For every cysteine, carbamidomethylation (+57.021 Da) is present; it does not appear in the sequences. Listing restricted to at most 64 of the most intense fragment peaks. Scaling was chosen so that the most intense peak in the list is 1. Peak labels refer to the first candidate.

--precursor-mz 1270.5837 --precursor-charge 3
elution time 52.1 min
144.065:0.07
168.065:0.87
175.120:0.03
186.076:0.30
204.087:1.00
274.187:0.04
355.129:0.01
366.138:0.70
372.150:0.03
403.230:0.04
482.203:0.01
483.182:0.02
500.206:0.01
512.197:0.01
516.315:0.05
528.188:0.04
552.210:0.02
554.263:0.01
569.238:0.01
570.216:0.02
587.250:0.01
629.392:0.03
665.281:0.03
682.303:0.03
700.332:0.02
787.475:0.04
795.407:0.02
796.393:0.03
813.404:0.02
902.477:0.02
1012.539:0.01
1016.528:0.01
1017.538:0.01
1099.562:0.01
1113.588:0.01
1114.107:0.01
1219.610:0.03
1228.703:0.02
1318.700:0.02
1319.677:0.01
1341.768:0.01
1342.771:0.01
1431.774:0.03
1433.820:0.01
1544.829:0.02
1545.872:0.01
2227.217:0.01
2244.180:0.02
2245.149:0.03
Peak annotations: no ion series assigned
Candidates, best first: unknown
Measured neutral mass: 3808.729 Da

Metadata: Species sampled: Homo sapiens. Sample details: material: spermatozoa; clinical group: healthy normozoospermic fertile. Enzyme: trypsin. For these measurements the instrument was Q Exactive HF.